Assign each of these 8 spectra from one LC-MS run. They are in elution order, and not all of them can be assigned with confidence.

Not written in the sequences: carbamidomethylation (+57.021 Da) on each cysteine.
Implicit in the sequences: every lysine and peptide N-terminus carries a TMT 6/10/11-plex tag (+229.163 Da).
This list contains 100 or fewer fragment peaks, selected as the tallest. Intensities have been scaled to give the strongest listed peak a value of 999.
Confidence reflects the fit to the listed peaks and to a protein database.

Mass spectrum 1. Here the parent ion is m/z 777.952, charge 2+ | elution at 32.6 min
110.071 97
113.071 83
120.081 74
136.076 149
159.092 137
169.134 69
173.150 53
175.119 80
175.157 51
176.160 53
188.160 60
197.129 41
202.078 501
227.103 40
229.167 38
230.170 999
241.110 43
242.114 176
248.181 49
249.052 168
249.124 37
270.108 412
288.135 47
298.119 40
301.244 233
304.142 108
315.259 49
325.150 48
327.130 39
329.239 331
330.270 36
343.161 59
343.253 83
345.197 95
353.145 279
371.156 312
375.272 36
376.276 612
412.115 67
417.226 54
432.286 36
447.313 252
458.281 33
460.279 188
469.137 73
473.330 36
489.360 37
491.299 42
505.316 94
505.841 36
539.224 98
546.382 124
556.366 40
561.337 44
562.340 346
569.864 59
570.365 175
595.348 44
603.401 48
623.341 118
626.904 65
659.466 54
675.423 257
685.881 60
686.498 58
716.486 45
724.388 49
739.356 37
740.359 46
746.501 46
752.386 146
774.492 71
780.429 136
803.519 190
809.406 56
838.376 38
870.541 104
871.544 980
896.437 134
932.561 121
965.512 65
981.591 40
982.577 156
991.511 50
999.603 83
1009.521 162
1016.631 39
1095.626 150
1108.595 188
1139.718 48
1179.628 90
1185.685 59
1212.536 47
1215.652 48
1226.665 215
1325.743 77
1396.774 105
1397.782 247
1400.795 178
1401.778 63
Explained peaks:
Imm-Y	136.076
tag ion	230.170
a1+	301.244
b1+	329.239
y1+	376.276
a2+	432.286
y2+	447.313
b2+	460.279
y3+	546.382
a3+	595.348
b3+	623.341
y4+	659.466
a4+	724.388
y5+	746.501
b4+	752.386
y6+	803.519
b5+	809.406
b6+	896.437
y7+	932.561
b7-H2O+	991.511
b7+	1009.521
y8+	1095.626
b8+	1108.595
b9+	1179.628
y9+	1226.665
Interpretation: VMYEGSLVAK (confidence 99%)
Bond coverage: 9 of 9

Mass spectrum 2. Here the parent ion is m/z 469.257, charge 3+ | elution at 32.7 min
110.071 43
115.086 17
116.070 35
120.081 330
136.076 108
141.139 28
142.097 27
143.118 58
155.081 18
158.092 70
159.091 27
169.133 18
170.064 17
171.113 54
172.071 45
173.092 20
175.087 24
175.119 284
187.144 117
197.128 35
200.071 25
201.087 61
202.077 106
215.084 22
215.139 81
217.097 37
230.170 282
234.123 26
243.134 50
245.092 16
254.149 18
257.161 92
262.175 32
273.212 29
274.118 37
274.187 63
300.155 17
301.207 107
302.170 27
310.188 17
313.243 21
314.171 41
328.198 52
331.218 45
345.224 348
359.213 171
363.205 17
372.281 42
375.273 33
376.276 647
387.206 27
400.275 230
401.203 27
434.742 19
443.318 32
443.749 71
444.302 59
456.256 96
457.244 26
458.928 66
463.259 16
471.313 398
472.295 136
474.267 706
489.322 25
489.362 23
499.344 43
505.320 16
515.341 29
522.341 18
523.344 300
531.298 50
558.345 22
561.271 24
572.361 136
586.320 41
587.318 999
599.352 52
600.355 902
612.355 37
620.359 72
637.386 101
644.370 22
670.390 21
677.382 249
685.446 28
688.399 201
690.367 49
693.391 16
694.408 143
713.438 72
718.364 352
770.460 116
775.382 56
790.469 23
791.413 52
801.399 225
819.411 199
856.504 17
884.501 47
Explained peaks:
y1-NH3+	158.092
y1+	175.119
tag ion	230.170
y2-NH3+	257.161
y2+	274.187
internal EAV	300.155
internal LEA	314.171
y3-NH3+	328.198
a1+	331.218
y3+	345.224
b1+	359.213
a2+	444.302
y4-H2O+	456.256
y4-NH3+	457.244
b2+	472.295
y4+	474.267
b3+	587.318
y6-H2O+	670.390
y6+	688.399
a4+	690.367
b4+	718.364
a5+	791.413
b5-H2O+	801.399
b5+	819.411
Interpretation: EIDMTLEAVR (confidence 99%)
Bond coverage: 9 of 9

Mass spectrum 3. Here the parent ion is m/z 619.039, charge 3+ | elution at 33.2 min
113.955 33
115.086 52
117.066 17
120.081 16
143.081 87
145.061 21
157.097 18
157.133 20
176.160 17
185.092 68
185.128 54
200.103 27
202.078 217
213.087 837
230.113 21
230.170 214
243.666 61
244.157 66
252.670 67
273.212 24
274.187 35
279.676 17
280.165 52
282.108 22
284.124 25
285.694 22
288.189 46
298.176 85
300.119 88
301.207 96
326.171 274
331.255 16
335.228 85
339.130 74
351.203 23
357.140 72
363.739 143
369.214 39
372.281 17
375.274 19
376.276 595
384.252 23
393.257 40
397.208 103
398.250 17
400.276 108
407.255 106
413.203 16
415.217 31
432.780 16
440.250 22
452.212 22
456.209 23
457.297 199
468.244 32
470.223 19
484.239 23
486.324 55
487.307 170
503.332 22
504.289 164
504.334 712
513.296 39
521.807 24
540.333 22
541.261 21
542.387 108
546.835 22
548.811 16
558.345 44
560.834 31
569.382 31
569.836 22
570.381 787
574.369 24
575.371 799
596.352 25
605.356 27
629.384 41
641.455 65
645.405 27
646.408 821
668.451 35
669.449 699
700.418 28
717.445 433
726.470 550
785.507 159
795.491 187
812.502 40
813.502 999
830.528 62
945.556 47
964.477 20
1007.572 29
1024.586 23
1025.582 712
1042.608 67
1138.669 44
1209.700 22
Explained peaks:
tag ion	230.170
y2-NH3++	244.157
y2++	252.670
y3-NH3++	279.676
y3++	288.189
y1+	376.276
y2-H2O+	486.324
y2-NH3+	487.307
y2+	504.334
y3-NH3+	558.345
y3+	575.371
y9-H2O++	596.352
y9++	605.356
Interpretation: TTLTLHAIAEAQK (confidence 80%); alternatively TTLTLAHIAEAQK (confidence 5%)
Two adjacent residues could be the other way round.

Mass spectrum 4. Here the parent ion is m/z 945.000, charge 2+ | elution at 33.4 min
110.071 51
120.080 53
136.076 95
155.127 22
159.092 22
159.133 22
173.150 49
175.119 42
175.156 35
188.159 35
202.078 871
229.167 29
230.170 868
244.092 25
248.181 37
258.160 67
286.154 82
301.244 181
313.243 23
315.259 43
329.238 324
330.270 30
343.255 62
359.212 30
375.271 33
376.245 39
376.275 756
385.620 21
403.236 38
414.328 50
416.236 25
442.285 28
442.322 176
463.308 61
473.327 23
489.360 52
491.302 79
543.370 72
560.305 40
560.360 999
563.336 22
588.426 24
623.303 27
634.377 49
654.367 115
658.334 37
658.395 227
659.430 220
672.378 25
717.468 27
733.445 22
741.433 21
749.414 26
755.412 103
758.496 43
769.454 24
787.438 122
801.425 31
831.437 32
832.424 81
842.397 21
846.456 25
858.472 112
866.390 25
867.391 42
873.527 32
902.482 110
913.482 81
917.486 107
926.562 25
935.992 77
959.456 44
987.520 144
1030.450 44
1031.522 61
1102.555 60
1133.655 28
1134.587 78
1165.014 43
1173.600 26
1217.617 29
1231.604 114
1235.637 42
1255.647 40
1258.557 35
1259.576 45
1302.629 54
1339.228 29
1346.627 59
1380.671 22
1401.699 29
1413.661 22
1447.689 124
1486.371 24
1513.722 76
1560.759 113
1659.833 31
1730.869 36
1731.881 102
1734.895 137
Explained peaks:
Imm-F	120.080
Imm-Y	136.076
tag ion	230.170
a1+	301.244
b1+	329.238
y1+	376.275
a2+	414.328
b2+	442.322
y2+	491.302
b3+	543.370
y3+	654.367
b4+	658.395
y4+	755.412
b5+	787.438
b6+	858.472
y5+	902.482
prec-H2O++	935.992
b7+	987.520
y6+	1031.522
y7+	1102.555
b8+	1134.587
b9-H2O+	1217.617
y8+	1231.604
b9+	1235.637
y9+	1346.627
y10+	1447.689
b11+	1513.722
y11+	1560.759
Interpretation: VITDEAEFTYDK (confidence 99%)
Bond coverage: 11 of 11

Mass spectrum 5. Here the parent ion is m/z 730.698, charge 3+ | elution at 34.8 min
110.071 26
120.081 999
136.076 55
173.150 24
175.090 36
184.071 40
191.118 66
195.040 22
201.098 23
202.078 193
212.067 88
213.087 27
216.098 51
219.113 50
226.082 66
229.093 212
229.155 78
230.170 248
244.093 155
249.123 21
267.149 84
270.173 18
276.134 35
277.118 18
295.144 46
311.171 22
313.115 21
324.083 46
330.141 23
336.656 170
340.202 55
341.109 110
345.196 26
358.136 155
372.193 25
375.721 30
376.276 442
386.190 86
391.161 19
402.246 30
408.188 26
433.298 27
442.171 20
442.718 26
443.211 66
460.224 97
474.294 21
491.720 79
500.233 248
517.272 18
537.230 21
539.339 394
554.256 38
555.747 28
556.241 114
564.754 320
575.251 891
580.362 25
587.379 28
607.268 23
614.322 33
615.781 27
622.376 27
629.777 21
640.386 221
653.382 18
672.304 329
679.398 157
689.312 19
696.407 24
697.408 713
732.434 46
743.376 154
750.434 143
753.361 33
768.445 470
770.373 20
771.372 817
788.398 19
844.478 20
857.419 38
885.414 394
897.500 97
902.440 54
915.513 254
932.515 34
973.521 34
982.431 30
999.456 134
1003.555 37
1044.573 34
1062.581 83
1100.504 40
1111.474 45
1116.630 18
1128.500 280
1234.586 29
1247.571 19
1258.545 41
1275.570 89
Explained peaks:
Imm-F	120.081
Imm-Y	136.076
internal FA-CO	191.118
internal NN-CO	201.098
internal DP	213.087
internal NE-CO	216.098
internal FA	219.113
internal NE-H2O	226.082
internal NN	229.093
tag ion	230.170
internal NE	244.093
internal EF-CO	249.123
internal FF-CO	267.149
y2++	270.173
internal FAG	276.134
internal EF	277.118
internal FF	295.144
internal PVN	311.171
y4-H2O++	340.202
b1+	345.196
internal NNE	358.136
y5-H2O++	375.721
y1+	376.276
internal NEF	391.161
b2+	460.224
y2+	539.339
internal PVNNE	554.256
b3+	575.251
y3-H2O+	622.376
y3+	640.386
b4+	672.304
y4-H2O+	679.398
y4+	697.408
a5+	743.376
y5-H2O+	750.434
b5-H2O+	753.361
y5+	768.445
b5+	771.372
y13-NH3++	857.419
b6+	885.414
y6-H2O+	897.500
y6+	915.513
b7-NH3+	982.431
b7+	999.456
y7-H2O+	1044.573
y7+	1062.581
a8+	1100.504
b8-NH3+	1111.474
b8+	1128.500
a9+	1247.571
b9-NH3+	1258.545
b9+	1275.570
Interpretation: DDDPVNNEFFAGTYK (confidence 99%)
Bond coverage: 14 of 14

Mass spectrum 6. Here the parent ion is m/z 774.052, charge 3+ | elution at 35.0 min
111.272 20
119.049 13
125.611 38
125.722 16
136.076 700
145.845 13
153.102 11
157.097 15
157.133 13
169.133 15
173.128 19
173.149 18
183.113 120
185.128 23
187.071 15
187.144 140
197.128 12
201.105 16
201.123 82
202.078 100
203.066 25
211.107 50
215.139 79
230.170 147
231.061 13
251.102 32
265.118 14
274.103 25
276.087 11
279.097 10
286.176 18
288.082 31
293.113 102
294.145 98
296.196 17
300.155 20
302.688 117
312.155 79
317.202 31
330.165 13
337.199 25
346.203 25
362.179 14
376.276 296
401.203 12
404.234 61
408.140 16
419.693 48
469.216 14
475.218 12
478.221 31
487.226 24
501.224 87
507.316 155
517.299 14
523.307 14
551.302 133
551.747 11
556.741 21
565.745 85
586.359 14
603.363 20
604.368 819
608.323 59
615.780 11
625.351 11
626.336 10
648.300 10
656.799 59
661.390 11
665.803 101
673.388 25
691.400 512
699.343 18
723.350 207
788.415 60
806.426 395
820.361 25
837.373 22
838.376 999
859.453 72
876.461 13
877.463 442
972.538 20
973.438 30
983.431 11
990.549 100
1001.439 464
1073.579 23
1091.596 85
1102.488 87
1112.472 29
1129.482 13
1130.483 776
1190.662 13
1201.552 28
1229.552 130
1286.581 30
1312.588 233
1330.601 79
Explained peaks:
Imm-Y	136.076
internal IA-CO	157.133
internal VT-CO	173.128
internal VT-H2O	183.113
internal IA	185.128
internal AD	187.071
internal TI-CO	187.144
internal TI-H2O	197.128
internal VT	201.123
internal DS	203.066
internal TI	215.139
tag ion	230.170
internal DD	231.061
internal DY-CO	251.102
internal YE-CO	265.118
internal ADS	274.103
internal DY	279.097
internal TIA	286.176
internal GDD	288.082
internal YE	293.113
internal IAD	300.155
y3++	302.688
internal EVT-H2O	312.155
b1+	317.202
internal EVT	330.165
y4-H2O++	337.199
y4++	346.203
y1+	376.276
internal TIAD	401.203
b2+	404.234
internal DYE	408.140
y2+	507.316
a3+	523.307
b3+	551.302
y3-H2O+	586.359
y3+	604.368
b4+	608.323
y4-H2O+	673.388
y4+	691.400
b5+	723.350
y5-H2O+	788.415
y5+	806.426
b6-H2O+	820.361
b6+	838.376
y6-H2O+	859.453
y6+	877.463
y7-H2O+	972.538
b7-H2O+	983.431
y7+	990.549
b7+	1001.439
y8-H2O+	1073.579
y8+	1091.596
a8+	1102.488
b8-H2O+	1112.472
b8+	1130.483
y9+	1190.662
a9+	1201.552
b9+	1229.552
b10-H2O+	1312.588
b10+	1330.601
Interpretation: SSFGDDYEVTIADSPMK (confidence 99%)
Bond coverage: 16 of 16

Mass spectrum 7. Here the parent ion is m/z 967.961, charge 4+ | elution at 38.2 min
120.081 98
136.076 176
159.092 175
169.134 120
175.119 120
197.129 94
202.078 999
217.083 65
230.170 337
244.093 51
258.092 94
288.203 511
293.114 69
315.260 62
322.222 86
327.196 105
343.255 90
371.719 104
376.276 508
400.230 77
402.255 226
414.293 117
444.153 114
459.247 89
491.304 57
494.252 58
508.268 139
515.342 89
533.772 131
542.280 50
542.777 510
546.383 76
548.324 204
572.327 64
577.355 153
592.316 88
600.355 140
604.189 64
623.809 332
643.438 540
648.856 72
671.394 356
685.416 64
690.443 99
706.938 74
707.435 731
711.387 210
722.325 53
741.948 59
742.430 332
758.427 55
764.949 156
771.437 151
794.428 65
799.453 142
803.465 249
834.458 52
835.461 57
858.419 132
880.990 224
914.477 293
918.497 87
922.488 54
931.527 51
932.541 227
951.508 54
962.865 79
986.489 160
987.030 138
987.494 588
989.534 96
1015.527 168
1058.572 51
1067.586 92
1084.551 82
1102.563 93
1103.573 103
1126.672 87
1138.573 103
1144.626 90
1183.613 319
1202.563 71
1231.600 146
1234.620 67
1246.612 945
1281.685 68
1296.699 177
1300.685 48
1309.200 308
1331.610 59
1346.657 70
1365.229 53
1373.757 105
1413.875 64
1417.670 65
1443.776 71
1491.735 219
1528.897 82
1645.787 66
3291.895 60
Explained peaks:
Imm-Y	136.076
Imm-W	159.092
tag ion	230.170
internal AGD	244.093
y4++	322.222
y1+	376.276
b2+	402.255
internal PCAD	444.153
y3+	546.383
b4+	600.355
internal PCADC	604.189
y9++	623.809
y4+	643.438
b5+	671.394
b6+	742.430
b7+	799.453
y5+	803.465
b8+	914.477
y6+	918.497
y7+	989.534
b9+	1015.527
b10-H2O+	1084.551
b10+	1102.563
b10+ isotope	1103.573
b11+	1231.600
y9+	1246.612
Interpretation: ATPTAAGDTSENALDWAGTYEATVPCADCPGIK (confidence 98%)
Bond coverage: 16 of 32

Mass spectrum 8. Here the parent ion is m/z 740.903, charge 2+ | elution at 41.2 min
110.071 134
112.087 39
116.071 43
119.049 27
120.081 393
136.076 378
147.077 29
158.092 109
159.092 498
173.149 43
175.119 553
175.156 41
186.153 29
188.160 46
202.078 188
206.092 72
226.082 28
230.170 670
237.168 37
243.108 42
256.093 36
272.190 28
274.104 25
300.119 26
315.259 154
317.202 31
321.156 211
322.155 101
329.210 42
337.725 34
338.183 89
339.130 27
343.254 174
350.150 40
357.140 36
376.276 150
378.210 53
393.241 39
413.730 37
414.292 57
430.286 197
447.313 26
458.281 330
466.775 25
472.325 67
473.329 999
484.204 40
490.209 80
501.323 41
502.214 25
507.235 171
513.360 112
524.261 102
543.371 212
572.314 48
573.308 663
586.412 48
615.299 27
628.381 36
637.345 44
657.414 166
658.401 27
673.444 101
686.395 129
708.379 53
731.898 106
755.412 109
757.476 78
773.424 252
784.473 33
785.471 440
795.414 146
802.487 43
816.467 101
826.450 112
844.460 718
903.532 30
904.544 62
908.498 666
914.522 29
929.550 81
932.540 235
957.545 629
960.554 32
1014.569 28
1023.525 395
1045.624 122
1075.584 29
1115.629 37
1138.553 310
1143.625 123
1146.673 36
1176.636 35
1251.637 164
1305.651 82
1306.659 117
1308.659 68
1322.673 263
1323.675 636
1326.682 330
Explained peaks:
Imm-R-NH3	112.087
Imm-Y	136.076
y1-NH3+	158.092
Imm-W	159.092
y1+	175.119
tag ion	230.170
a1+	315.259
y2-NH3+	321.156
internal WY-CO	322.155
y2+	338.183
b1+	343.254
internal WY	350.150
a2+	430.286
b2+	458.281
y3-NH3+	507.235
y3+	524.261
b3+	573.308
y4+	637.345
a4+	658.401
b4+	686.395
y5+	708.379
prec-H2O++	731.898
b5-H2O+	755.412
b5+	773.424
y6+	795.414
a6+	816.467
b6-H2O+	826.450
b6+	844.460
y7+	908.498
a7+	929.550
b7+	957.545
y8+	1023.525
a8+	1115.629
y9+	1138.553
b8+	1143.625
Interpretation: LDDISAIWYR (confidence 99%)
Bond coverage: 9 of 9

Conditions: Derived from Chryseobacterium sp. P567. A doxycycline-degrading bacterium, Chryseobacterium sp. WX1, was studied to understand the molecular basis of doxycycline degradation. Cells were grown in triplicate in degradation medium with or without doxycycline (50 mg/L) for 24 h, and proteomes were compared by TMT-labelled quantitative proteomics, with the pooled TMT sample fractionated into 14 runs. Sample details: strain: WX1; material: cells; time: 24 h; medium: doxycycline degradation medium. Proteins were proteolysed with trypsin. Mass spectrometer Orbitrap Exploris 480, fragmentation HCD.